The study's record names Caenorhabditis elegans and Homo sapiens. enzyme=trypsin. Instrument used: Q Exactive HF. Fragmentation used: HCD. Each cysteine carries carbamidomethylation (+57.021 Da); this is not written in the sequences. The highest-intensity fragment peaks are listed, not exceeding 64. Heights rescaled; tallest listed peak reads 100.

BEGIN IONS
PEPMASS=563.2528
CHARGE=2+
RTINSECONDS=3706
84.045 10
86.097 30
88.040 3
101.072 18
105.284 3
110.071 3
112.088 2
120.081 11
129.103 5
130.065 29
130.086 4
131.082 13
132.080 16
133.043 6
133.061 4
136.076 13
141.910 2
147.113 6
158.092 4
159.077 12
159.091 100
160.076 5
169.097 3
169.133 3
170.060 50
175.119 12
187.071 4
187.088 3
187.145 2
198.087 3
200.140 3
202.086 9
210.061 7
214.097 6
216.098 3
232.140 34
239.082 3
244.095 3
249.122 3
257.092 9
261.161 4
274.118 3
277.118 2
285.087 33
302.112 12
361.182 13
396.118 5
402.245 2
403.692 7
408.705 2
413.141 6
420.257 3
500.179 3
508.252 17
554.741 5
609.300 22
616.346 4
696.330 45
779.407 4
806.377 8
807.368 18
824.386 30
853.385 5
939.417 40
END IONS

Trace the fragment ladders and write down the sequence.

The neutral mass is 1124.491 Da for the 2+ precursor at m/z 563.2528.

Start at 19.018 (water plus a proton) and follow the y series from the C-terminus:
y1 175.119: +156.101 = R
y2 232.140: +57.021 = G
y3 361.182: +129.042 = E
y4 508.252: +147.070 = F
y5 609.300: +101.048 = T
y6 696.330: +87.030 = S
y7 824.386: +128.056 = Q
y8 939.417: +115.031 = D
How far from the last y ion to MH+? 186.08 = W

The matched peptide is WDQSTFEGR, calculated mass 1124.489 Da.

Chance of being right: 99%
Fragment annotation:
84.045: imm E-18
88.040: imm D
101.072: imm Q
112.088: imm R-17
120.081: imm F
158.092: y1-17
159.077: int EG-28
159.091: imm W
175.119: y1
187.071: int EG
198.087: int QS-18
216.098: int QS
232.140: y2
244.095: int DQ
249.122: int TF
274.118: a2
277.118: int FE
302.112: b2
361.182: y3
403.692: y7-18^2+
413.141: b3-17
500.179: b4-17
508.252: y4
554.741: prec-17^2+
609.300: y5
696.330: y6
806.377: y7-18
807.368: y7-17
824.386: y7
939.417: y8